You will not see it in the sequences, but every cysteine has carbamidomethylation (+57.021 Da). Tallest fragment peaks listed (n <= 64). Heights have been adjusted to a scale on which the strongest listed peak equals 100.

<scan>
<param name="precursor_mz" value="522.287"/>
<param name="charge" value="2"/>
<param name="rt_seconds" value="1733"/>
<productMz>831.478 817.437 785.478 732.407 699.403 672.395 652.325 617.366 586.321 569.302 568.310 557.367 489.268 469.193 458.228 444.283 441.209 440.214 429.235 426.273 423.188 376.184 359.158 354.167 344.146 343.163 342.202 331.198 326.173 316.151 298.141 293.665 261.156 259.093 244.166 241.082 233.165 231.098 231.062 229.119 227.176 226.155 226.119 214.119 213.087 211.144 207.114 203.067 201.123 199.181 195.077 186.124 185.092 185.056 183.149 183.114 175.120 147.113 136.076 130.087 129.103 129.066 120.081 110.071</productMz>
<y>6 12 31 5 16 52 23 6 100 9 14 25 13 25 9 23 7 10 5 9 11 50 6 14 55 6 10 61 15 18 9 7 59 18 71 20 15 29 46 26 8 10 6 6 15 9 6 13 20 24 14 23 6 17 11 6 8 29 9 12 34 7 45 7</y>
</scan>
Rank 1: EELDILSPK
ID confidence: very strong, 99%
Theoretical neutral mass: 1042.5546 Da
Explained intensity: 37%
Neutral mass: 1042.559 Da
Stretches of unproven order: none
Interpreted peaks:
* 129.103 = y1-H2O
* 130.087 = y1-NH3
* 147.113 = y1
* 226.155 = y2-H2O
* 231.098 = a2
* 241.082 = b2-H2O
* 244.166 = y2
* 259.093 = b2
* 331.198 = y3
* 342.202 = internal LDI
* 354.167 = b3-H2O
* 426.273 = y4-H2O
* 429.235 = internal DILS
* 444.283 = y4
* 469.193 = b4-H2O
* 557.367 = y5
* 672.395 = y6
* 785.478 = y7

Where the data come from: Cleaved with trypsin. Fragmentation was carried out by HCD.